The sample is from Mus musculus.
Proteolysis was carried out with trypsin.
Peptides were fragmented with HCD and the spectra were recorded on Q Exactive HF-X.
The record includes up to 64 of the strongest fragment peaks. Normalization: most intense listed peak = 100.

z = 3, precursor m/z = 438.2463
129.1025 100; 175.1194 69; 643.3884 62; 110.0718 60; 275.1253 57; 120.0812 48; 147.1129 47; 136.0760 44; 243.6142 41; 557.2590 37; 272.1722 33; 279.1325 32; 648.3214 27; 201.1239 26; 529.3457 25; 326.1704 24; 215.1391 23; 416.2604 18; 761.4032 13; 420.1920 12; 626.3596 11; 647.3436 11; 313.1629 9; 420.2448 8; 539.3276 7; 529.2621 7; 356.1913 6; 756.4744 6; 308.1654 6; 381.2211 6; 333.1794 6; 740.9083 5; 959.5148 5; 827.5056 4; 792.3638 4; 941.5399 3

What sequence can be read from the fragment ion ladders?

Since the precursor at m/z 438.2463 has charge 3+, its neutral mass is 1311.717 Da.

The y ions, taken from the C-terminus, build up from water plus a proton (19.018):
y1 175.1194: +156.1016 = R
y3 416.2604: +241.1410 = a gap (could be L/I + Q, in either order)
y4 529.3457: +113.0853 = L/I
y5 643.3884: +114.0427 = N
y6 756.4744: +113.0860 = L/I
y7 827.5056: +71.0312 = A
Gap from the last y ion to MH+: 485.22 = a gap (residues unknown)

b-ion ladder, read starting at the N-terminus, from a single proton (1.007):
b2 275.1253: +274.1180 = tentatively H + H
b ion 557.2590: +282.1337 = a gap (residues unknown)

Joining the ladders at b 275.1253 and y 827.5056: 211.10 = a gap (could be N + P, in either order)

The steps fix [274.1180 Da][211.10 Da]ALNL[241.1410 Da]R, where a mass stands for residues that they leave open. Any L could be I.

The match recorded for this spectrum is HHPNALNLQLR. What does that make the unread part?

274.1180 Da is HH, whose residues add up to 274.118.
211.10 Da is PN, whose residues add up to 211.096.
241.1410 Da is QL, whose residues add up to 241.143.
Total: 1311.716 Da calculated, 1311.717 Da from the precursor.

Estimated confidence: confident, 99%
Peak labels: {"imm(H)": 110.0718, "y1": 175.1194, "b4++": 243.6142, "b2": 275.1253, "b5++": 279.1325, "internal NLQ": 356.1913, "y3": 416.2604, "a5": 529.2621, "y4": 529.3457, "b5": 557.2590, "y5-NH3": 626.3596, "y5": 643.3884, "y6": 756.4744, "y7": 827.5056}